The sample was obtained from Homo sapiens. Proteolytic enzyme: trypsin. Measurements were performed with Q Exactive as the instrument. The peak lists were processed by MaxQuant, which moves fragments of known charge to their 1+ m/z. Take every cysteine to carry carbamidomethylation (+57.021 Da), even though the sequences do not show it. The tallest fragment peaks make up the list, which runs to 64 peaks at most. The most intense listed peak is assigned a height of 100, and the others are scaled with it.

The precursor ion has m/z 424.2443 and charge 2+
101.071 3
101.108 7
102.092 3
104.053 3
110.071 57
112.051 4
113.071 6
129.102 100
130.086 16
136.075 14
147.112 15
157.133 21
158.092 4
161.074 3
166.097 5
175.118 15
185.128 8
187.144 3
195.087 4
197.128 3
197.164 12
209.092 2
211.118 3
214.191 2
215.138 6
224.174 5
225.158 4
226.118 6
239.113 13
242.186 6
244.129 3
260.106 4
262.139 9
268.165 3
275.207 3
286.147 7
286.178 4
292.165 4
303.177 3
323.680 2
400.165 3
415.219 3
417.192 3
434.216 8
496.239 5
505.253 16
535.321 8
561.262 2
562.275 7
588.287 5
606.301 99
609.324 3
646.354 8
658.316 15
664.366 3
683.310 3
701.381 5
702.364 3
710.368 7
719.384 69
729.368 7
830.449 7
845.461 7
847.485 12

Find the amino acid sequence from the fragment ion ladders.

The 2+ precursor ion, m/z 424.2443, has neutral mass 846.474 Da.

y ions: C-terminus first, starting mass water plus a proton (19.018):
y1 175.118: +156.100 = R
y2 303.177: +128.059 = Q
y3 434.216: +131.039 = M
y4 505.253: +71.037 = A
y5 606.301: +101.048 = T
y6 719.384: +113.083 = L/I
How far from the last y ion to MH+? 128.10 = K

Peptide match KLTAMQR; calc. mass 846.475 Da. Telling L from I takes more than these masses.

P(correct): 99%
Ion assignments: 101.07 (imm Q), 101.11 (a1), 104.05 (imm M), 158.09 (y1-NH3), 175.12 (y1), 214.19 (a2), 224.17 (b2-H2O), 225.16 (b2-NH3), 242.19 (b2), 268.17 (int LTA-H2O), 286.15 (y2-NH3), 286.18 (int LTA), 303.18 (y2), 417.19 (y3-NH3), 434.22 (y3), 505.25 (y4), 588.29 (y5-H2O), 606.30 (y5), 701.38 (y6-H2O), 702.36 (y6-NH3), 719.38 (y6), 847.49 (precursor)